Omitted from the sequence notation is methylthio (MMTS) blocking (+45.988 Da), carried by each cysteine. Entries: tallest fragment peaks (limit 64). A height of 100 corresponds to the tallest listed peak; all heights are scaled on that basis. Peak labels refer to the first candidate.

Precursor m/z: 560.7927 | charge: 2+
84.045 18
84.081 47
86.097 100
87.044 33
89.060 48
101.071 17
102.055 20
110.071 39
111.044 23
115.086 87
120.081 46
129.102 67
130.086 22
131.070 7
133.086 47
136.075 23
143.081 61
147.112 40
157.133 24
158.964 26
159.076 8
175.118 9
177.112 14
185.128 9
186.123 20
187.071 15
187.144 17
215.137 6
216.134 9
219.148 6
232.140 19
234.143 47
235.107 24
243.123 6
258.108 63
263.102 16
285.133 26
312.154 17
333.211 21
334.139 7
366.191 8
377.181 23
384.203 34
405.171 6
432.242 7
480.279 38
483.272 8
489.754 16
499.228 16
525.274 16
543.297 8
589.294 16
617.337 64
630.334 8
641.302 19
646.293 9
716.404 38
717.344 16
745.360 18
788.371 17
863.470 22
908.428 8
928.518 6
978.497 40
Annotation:
imm. K-17: 84.081
imm. H: 110.071
a2: 115.086
imm. F: 120.081
y1-18: 129.102
y1-17: 130.086
b2: 143.081
y1: 147.112
int(AD-28): 159.076
int(AD): 187.071
y2-18: 216.134
y2: 234.143
int(DF-28): 235.107
b3: 258.108
int(DF): 263.102
int(HF): 285.133
b6-18^2: 312.154
y3: 333.211
int(ADF): 334.139
a4: 377.181
int(FVH): 384.203
b4: 405.171
y7^2: 432.242
y4: 480.279
int(VHFV): 483.272
y8^2: 489.754
int(DFVH): 499.228
y9^2: 525.274
y5: 617.337
b6: 641.302
y6: 716.404
b7: 788.371
y7: 863.470
y8: 978.497
ID: AADFVHFVSK [99%]
Chemical formula: C53H77N13O14; Monoisotopic mass: 1119.5713 Da; Precursor mass error: -0.4 ppm; Backbone bonds with an ion: 9 of 9; Measured neutral mass: 1119.571 Da; Order not fixed by the main ion series: none

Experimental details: This one is from Saccharomyces cerevisiae. Proteins were subjected to digestion with trypsin. The spectra were recorded on Q Exactive.